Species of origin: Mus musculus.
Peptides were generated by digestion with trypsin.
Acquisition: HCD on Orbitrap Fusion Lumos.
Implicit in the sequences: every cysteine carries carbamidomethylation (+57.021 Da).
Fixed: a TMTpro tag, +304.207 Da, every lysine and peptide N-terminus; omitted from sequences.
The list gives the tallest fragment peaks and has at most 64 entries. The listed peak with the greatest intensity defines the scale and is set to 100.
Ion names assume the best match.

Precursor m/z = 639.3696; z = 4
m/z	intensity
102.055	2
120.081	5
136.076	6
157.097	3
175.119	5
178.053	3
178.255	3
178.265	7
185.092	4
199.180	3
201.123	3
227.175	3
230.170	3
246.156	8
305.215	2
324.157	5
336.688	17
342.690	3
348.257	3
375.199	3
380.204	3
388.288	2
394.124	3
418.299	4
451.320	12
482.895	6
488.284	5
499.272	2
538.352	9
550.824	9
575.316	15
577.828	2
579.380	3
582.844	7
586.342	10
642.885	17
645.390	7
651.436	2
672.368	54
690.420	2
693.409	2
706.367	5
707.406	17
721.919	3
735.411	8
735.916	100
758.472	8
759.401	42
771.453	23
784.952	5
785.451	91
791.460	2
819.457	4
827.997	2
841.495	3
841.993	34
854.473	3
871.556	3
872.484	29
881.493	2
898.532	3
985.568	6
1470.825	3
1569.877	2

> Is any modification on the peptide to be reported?
No.

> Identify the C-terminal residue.
Arginine, symbol R.

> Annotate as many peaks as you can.
y1: 175.119
y2: 246.156
y3: 375.199
y4: 488.284
y5: 575.316
y6: 672.368
y6^2: 336.688
y7: 759.401
y7^2: 380.204
y8: 872.484
y9: 985.568
b1: 418.299
b7^2: 550.824
b8^2: 586.342
b9^2: 642.885
b10^2: 707.406
b11: 1470.825
b11^2: 735.916
b12^2: 785.451
b13^2: 841.993
b14^2: 898.532
y8-H2O: 854.473
b8-NH3^2: 577.828
internal GV: 157.097
internal SP: 185.092
internal IL-CO: 199.180
internal LS: 201.123
internal IL: 227.175
E immonium: 102.055
whole tag: 305.215

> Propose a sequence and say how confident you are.
LVSRPQDALEGVILSPSLEAR (near certain)

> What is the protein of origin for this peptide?
ATPase family AAA domain-containing protein 3A (Atad3a, Q925I1), residues 306 to 326.

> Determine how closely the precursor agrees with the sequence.
Calculation gives m/z 639.3685, hence an error of +1.6 ppm.